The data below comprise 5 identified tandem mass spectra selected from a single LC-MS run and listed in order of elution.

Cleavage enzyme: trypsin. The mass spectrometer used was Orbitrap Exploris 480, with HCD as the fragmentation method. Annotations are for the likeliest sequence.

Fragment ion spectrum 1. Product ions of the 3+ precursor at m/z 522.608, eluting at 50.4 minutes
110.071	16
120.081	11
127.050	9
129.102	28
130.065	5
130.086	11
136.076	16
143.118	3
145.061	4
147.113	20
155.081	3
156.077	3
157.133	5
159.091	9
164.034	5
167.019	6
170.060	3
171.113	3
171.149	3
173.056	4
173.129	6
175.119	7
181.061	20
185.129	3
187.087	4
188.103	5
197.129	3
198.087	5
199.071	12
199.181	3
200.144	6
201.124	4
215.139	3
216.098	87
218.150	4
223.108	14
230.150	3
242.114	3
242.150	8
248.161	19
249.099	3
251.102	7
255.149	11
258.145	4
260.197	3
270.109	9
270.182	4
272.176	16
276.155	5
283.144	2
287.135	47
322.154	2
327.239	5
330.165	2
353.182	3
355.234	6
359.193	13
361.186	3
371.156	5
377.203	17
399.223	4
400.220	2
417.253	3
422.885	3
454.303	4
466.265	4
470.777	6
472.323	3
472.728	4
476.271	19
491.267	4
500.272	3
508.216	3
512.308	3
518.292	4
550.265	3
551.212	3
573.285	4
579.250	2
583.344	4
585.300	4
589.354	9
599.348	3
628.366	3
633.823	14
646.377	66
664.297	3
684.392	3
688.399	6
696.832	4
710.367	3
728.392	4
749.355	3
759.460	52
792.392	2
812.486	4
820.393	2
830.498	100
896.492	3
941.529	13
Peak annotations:
imm H: 110.071
y1-H2O: 129.102
y1-NH3: 130.086
y1: 147.113
imm W: 159.091
y2-NH3: 201.124
y2: 218.150
a2: 272.176
y13^3: 422.885
y5: 518.292
y12^2: 585.300
y13^2: 633.823
y7: 688.399
b14^2: 710.367
y9: 896.492
Interpretation: WLPGTDHAGIATQAK
Estimated confidence: 0.90
Bonds covered: 7 of 14; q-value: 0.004; Species: Dehalobacter restrictus; Measured neutral mass: 1564.802 Da

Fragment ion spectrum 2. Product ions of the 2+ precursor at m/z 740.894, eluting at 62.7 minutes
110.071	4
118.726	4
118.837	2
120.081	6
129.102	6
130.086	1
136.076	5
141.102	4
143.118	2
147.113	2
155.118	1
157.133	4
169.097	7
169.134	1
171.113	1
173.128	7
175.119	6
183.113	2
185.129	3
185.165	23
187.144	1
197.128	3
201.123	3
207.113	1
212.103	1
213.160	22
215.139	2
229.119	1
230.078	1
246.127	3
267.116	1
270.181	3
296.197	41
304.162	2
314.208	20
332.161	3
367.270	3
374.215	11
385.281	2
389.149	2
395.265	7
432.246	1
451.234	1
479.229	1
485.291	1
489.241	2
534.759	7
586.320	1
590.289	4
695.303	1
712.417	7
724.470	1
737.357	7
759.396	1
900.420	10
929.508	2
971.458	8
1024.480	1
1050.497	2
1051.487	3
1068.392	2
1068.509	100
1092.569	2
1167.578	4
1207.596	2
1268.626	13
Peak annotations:
imm F: 120.081
imm Y: 136.076
PA-CO internal: 141.102
PA internal: 169.097
VP-CO internal: 169.134
TV-CO internal: 173.128
y1: 175.119
TV-H2O internal: 183.113
a2: 185.165
IT-CO internal: 187.144
VP internal: 197.128
TV internal: 201.123
b2: 213.160
IT internal: 215.139
b3-H2O: 296.197
b3: 314.208
PAY internal: 332.161
y3: 374.215
b4-H2O: 395.265
PAYF internal: 479.229
y4: 489.241
y9^2: 534.759
y5: 590.289
PAYFTD internal: 695.303
y6: 737.357
y7: 900.420
y8: 971.458
y9-H2O: 1050.497
y9-NH3: 1051.487
y9: 1068.509
y10: 1167.578
y11: 1268.626
Interpretation: VITVPAYFTDAQR
Estimated confidence: 0.99
Bonds covered: 10 of 12; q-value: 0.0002; Species: Dehalobacter restrictus; Measured neutral mass: 1479.773 Da

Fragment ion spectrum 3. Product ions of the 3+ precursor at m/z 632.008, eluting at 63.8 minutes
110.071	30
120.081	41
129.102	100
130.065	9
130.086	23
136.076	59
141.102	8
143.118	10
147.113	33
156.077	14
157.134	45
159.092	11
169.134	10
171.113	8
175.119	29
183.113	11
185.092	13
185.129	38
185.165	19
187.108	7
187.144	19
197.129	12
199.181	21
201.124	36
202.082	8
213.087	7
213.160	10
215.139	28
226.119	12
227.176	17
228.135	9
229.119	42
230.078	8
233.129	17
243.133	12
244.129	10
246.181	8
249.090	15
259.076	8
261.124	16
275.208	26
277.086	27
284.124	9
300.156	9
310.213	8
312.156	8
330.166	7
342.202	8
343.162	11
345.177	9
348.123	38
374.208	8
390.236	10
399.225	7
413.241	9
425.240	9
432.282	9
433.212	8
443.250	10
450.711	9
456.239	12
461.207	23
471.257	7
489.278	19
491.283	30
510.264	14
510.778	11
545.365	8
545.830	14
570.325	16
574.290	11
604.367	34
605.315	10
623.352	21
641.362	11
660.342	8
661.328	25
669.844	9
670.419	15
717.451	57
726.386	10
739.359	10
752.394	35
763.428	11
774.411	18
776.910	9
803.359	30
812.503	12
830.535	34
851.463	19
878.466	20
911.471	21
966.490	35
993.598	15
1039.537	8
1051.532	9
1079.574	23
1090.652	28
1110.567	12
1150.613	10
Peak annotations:
y1-H2O: 129.102
y1-NH3: 130.086
imm Y: 136.076
y1: 147.113
y3-NH3^2: 187.108
b2-CH4SO: 213.087
a2: 249.090
b2-H2O: 259.076
y2: 275.208
b2: 277.086
b3-CH4SO: 284.124
ITD-H2O internal: 312.156
ITD internal: 330.166
LND internal: 343.162
TDK internal: 345.177
b3: 348.123
PYI internal: 374.208
y3: 390.236
a4: 433.212
LITD internal: 443.250
b4: 461.207
y4: 491.283
y9^2: 545.830
b5: 574.290
y5: 604.367
y6: 717.451
b7-CH4SO: 739.359
b7: 803.359
y7: 830.535
y8: 993.598
y9: 1090.652
Interpretation: M[Oxidation]EAILNDPYILITDKK isolated at M+1
Estimated confidence: 0.99
Bonds covered: 13 of 15; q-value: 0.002; Measured neutral mass: 1893.002 Da (M+1 peak)

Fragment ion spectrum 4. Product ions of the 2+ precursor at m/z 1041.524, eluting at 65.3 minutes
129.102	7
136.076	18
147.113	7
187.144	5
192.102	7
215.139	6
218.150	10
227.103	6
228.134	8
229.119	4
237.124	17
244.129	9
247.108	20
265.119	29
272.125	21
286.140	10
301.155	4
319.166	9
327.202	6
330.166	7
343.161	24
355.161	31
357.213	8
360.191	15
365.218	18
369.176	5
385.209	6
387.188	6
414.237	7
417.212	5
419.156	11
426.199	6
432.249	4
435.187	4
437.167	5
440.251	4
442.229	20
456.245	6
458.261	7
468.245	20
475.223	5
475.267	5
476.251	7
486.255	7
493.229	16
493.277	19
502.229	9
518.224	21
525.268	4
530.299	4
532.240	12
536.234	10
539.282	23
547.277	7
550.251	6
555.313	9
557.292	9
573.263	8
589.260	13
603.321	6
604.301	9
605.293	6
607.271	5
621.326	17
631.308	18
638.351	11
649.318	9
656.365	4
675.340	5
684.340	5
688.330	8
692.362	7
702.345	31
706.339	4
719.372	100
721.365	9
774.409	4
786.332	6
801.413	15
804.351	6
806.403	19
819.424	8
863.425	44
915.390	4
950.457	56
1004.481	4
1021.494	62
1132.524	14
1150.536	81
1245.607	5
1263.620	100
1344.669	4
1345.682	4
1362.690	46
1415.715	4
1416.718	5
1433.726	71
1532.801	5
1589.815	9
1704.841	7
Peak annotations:
y1-H2O: 129.102
imm Y: 136.076
y1: 147.113
TI-CO internal: 187.144
TI internal: 215.139
y2: 218.150
PE internal: 227.103
GVA internal: 228.134
ID internal: 229.119
a2: 237.124
b2-H2O: 247.108
b2: 265.119
DGV internal: 272.125
IDG internal: 286.140
GVAV internal: 327.202
TID internal: 330.166
DGVA internal: 343.161
PEQ internal: 355.161
b3-H2O: 360.191
y3: 365.218
IDGV internal: 385.209
TIDG internal: 387.188
b4-H2O: 475.223
y4-H2O: 475.267
y4-NH3: 476.251
b4: 493.229
y4: 493.277
PEQF internal: 502.229
b5-H2O: 532.240
b5: 550.251
PEQFA internal: 573.263
y5-NH3: 605.293
a6: 621.326
b6-H2O: 631.308
b6: 649.318
b7-H2O: 702.345
y6: 719.372
b8-H2O: 801.413
y7: 806.403
b8: 819.424
y8: 863.425
y9: 950.457
y10: 1021.494
y11-H2O: 1132.524
y11: 1150.536
y12-H2O: 1245.607
y12: 1263.620
y13-H2O: 1344.669
y13-H2O+i: 1345.682
y13: 1362.690
y14-H2O: 1415.715
y14-H2O+i: 1416.718
y14: 1433.726
y15: 1532.801
y16: 1589.815
y17: 1704.841
Interpretation: YTIDGVAVIEASGSPEQFAK
Estimated confidence: 0.99
Bonds covered: 17 of 19; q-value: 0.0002; Measured neutral mass: 2081.033 Da

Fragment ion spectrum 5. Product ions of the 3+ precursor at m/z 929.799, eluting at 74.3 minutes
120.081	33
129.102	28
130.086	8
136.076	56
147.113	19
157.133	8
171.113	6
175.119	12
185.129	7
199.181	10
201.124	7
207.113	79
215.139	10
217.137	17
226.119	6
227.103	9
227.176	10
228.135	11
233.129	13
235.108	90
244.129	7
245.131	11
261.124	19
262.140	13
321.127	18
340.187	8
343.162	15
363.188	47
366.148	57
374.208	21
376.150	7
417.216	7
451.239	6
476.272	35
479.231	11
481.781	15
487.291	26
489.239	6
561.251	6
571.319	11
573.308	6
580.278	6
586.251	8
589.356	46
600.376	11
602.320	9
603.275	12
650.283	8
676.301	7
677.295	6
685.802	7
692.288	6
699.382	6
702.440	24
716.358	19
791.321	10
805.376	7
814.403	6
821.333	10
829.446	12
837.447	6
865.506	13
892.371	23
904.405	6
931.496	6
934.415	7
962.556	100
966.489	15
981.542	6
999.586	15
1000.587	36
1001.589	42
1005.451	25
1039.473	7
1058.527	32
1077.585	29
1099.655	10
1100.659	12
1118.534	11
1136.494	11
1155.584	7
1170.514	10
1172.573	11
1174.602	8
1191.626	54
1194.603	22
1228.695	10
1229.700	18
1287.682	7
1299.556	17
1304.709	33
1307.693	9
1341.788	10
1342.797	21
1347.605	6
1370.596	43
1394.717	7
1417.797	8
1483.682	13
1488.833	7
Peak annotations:
y1-H2O: 129.102
y1-NH3: 130.086
imm Y: 136.076
y1: 147.113
AI-CO internal: 157.133
AI internal: 185.129
IL-CO internal: 199.181
a2: 207.113
IT internal: 215.139
MI-CO internal: 217.137
IL internal: 227.176
LN internal: 228.135
PY-CO internal: 233.129
b2: 235.108
y2-H2O: 244.129
MI internal: 245.131
PY internal: 261.124
y2: 262.140
LND internal: 343.162
y3: 363.188
b3: 366.148
PYI internal: 374.208
DPY internal: 376.150
a4: 451.239
y4: 476.272
b4: 479.231
y8^2: 481.781
PYIL internal: 487.291
b5: 580.278
y5: 589.356
PYILI internal: 600.376
b11^2: 650.283
b6-H2O: 677.295
b12^2: 685.802
y6: 702.440
y7: 865.506
y8: 962.556
b9: 1039.473
y9: 1077.585
b10: 1170.514
y10-NH3: 1174.602
y10: 1191.626
y11-NH3: 1287.682
b11: 1299.556
y11: 1304.709
b12: 1370.596
y12: 1417.797
b13: 1483.682
y13: 1488.833
Interpretation: AYMITDTDKMEAILNDPYILITDK
Estimated confidence: 0.99
Bonds covered: 19 of 23; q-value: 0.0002; Measured neutral mass: 2786.375 Da